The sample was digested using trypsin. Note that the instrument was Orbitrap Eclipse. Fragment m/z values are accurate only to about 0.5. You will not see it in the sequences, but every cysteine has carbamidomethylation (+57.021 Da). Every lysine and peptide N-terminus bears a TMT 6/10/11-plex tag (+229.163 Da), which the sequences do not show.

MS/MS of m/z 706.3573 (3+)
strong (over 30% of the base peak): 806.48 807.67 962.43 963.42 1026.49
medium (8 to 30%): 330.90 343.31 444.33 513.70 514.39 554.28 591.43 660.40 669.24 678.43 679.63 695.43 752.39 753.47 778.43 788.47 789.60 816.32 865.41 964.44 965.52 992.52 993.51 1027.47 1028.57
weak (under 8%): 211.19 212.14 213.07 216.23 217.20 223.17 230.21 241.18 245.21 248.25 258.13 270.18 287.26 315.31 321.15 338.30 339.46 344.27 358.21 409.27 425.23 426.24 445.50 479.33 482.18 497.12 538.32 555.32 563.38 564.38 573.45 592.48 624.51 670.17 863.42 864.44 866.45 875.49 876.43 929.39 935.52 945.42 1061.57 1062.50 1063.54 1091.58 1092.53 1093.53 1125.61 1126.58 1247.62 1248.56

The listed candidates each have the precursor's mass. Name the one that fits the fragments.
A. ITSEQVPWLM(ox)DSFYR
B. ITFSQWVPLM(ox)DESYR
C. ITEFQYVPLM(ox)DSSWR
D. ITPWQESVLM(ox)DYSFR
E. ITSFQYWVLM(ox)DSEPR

ITFSQWVPLM(ox)DESYR, choice B.

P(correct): 99%
Fragment assignments: 315.31 is a1, 321.15 is y2-NH3, 338.30 is y2, 343.31 is b1, 425.23 is y3, 444.33 is b2, 445.50 is b2 isotope, 513.70 is y8++, 554.28 is y4, 555.32 is y4 isotope, 573.45 is b3-H2O, 591.43 is b3, 592.48 is b3 isotope, 660.40 is b4-H2O, 669.24 is y5, 678.43 is b4, 778.43 is a5, 788.47 is b5-H2O, 789.60 is b5-H2O isotope, 806.48 is b5, 807.67 is b5 isotope, 816.32 is y6, 929.39 is y7, 992.52 is b6, 993.51 is b6 isotope, 1026.49 is y8, 1027.47 is y8 isotope, 1091.58 is b7, 1092.53 is b7 isotope, 1125.61 is y9, 1126.58 is y9 isotope